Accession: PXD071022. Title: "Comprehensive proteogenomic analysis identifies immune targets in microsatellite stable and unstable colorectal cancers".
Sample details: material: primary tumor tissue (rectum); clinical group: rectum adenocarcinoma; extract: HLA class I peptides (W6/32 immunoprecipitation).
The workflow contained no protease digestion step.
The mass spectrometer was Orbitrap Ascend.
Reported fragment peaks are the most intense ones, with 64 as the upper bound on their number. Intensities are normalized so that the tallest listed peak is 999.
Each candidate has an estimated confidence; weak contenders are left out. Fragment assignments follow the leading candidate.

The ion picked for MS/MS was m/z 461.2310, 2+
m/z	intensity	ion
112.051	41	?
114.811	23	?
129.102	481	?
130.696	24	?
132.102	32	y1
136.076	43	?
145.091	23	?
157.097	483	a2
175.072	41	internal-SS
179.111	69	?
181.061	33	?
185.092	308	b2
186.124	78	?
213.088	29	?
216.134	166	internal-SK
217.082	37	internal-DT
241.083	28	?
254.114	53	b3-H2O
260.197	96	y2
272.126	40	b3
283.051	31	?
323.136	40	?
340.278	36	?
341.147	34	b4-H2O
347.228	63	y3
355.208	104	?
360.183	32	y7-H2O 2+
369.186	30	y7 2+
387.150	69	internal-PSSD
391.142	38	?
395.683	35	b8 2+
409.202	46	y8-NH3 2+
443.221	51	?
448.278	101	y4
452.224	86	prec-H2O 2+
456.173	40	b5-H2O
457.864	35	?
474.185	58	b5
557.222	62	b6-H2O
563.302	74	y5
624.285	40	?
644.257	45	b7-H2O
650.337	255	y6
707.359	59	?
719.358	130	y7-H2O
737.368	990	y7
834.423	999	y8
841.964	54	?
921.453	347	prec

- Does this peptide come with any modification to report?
  Negative.

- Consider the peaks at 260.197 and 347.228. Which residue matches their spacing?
  The difference is 87.031, which corresponds to serine (S), residue mass 87.032.

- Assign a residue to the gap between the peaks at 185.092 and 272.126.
  Gap 87.034: serine (S), residue mass 87.032.

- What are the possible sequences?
  SPSSDTSKL - high, 99%

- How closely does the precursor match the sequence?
  The theoretical value, m/z 461.2298, yields a relative error of +2.6 ppm.

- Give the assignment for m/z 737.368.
  m/z 737.368 = y7; the last 7 residues (SSDTSKL), charge 1+.